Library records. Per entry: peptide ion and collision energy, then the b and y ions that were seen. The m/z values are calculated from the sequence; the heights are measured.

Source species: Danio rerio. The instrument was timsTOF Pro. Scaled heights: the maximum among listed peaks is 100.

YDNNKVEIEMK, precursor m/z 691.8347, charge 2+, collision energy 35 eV
278.153;45 [y2] 279.098;31 [b2] 393.140;37 [b3] 407.196;36 [y3]
507.183;56 [b4] 520.280;33 [y4] 635.278;35 [b5] 649.323;100 [y5]
734.347;12 [b6] 748.391;46 [y6] 863.389;39 [b7] 876.486;23 [y7]
976.473;11 [b8] 990.529;20 [y8] 1104.572;12 [y9] 1105.516;39 [b9]
1219.599;11 [y10] 1236.557;6 [b10]

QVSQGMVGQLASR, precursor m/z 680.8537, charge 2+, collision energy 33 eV
228.134;19 [b2] 262.151;29 [y2] 315.166;22 [b3] 333.188;38 [y3]
443.225;32 [b4] 446.272;10 [y4] 500.246;18 [b5] 574.331;9 [y5]
631.287;35 [b6] 631.352;100 [y6] 730.421;17 [y7] 861.461;8 [y8]
918.483;43 [y9] 1046.541;43 [y10] 1133.573;25 [y11]

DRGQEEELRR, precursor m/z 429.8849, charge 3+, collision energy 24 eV
222.656;39 [y3++] 287.177;32 [y4++] 329.157;39 [b3] 351.698;32 [y5++]
457.215;23 [b4] 508.760;100 [y8++] 557.268;18 [b9++] 573.347;14 [y4]
586.258;9 [b5] 715.301;29 [b6] 844.343;26 [b7]

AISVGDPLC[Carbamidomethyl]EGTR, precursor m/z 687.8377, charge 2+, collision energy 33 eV
272.160;43 [b3] 333.188;26 [y3] 371.229;9 [b4] 428.250;11 [b5]
462.231;21 [y4] 543.277;5 [b6] 622.261;57 [y5] 640.330;12 [b7]
735.345;17 [y6] 832.398;100 [y7] 913.445;3 [b9] 947.425;27 [y8]
1004.447;88 [y9] 1103.515;16 [y10] 1190.547;21 [y11]

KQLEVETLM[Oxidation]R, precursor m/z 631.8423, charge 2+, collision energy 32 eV
257.161;11 [b2] 322.154;45 [y2] 370.245;46 [b3] 435.238;35 [y3]
499.287;44 [b4] 536.286;89 [y4] 598.356;14 [b5] 665.329;85 [y5]
727.398;49 [b6] 764.397;100 [y6] 828.446;11 [b7] 893.440;62 [y7]
1006.524;88 [y8] 1088.566;26 [b9] 1134.582;24 [y9]

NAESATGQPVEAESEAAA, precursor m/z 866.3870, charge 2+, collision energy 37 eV
361.172;54 [y4] 402.162;75 [b4] 448.204;91 [y5] 473.199;53 [b5]
574.247;53 [b6] 577.246;54 [y6] 631.268;32 [b7] 648.284;66 [y7]
759.327;100 [b8] 777.326;64 [y8] 856.380;71 [b9] 955.448;24 [b10]
973.447;14 [y10] 1084.491;51 [b11] 1155.528;33 [b12] 1259.575;22 [y13]
1284.570;12 [b13] 1330.612;14 [y14]

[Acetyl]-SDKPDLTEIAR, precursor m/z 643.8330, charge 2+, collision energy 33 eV
246.156;39 [y2] 359.240;10 [y3] 373.172;17 [b3] 470.225;8 [b4]
488.283;36 [y4] 585.251;37 [b5] 589.330;34 [y5] 698.336;16 [b6]
702.414;18 [y6] 817.441;26 [y7] 914.494;100 [y8] 928.426;8 [b8]
1042.589;14 [y9] 1157.616;9 [y10]

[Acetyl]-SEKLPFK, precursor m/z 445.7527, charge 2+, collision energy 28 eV
259.092;4 [b2] 294.181;46 [y2] 387.187;33 [b3] 391.234;100 [y3]
500.271;36 [b4] 504.318;48 [y4] 597.324;51 [b5] 632.413;30 [y5]
744.393;11 [b6] 761.456;20 [y6]

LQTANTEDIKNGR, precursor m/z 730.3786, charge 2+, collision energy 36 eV
232.140;33 [y2] 242.150;19 [b2] 343.198;51 [b3] 346.183;55 [y3]
414.235;48 [b4] 474.278;84 [y4] 528.278;20 [b5] 587.362;43 [y5]
629.325;16 [b6] 702.389;28 [y6] 758.368;51 [b7] 831.432;64 [y7]
873.395;28 [b8] 932.480;35 [y8] 986.479;16 [b9] 1046.522;26 [y9]
1117.560;26 [y10] 1218.607;100 [y11]